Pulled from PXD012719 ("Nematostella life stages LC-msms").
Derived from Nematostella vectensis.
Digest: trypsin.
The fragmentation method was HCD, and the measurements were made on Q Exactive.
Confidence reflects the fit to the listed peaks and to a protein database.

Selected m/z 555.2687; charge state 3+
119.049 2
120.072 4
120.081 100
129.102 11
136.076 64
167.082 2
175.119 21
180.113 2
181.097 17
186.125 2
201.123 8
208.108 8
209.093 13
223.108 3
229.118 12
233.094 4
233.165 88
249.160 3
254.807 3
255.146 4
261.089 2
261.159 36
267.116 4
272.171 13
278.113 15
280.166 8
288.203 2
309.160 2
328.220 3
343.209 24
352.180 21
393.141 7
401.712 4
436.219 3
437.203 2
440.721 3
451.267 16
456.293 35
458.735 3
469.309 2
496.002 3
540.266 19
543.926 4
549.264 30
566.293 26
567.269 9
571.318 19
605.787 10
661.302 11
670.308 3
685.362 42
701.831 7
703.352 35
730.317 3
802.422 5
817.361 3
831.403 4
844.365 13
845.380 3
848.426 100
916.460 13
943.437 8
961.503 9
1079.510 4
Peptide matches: {"QPVEMYNVHDYLR": "99%"}
Molecular formula: C74H110N20O22S
Calculated mass: 1662.7824 Da
Cleavages seen: 10 of 12
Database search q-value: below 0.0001
From protein: Serine/threonine-protein phosphatase 2A 55 kDa regulatory subunit B (NEMVEDRAFT_v1g192352, A7SQ97)
Protein positions: 316-328
Measured neutral mass: 1662.784 Da
Explained peaks:
y1: 175.119
y2: 288.203
y3: 451.267
y4: 566.293
y5: 703.352
y5^2: 352.180
y6: 802.422
y6^2: 401.712
y7: 916.460
y7^2: 458.735
y8^2: 540.266
y9^2: 605.787
y10^2: 670.308
y10-18^2: 661.302
b2-18: 208.108
b2-17: 209.093
b4-18: 436.219
b4-17: 437.203
b6-18: 730.317
b7-18: 844.365
b8-18: 943.437
parent-18^3: 549.264
immonium Y: 136.076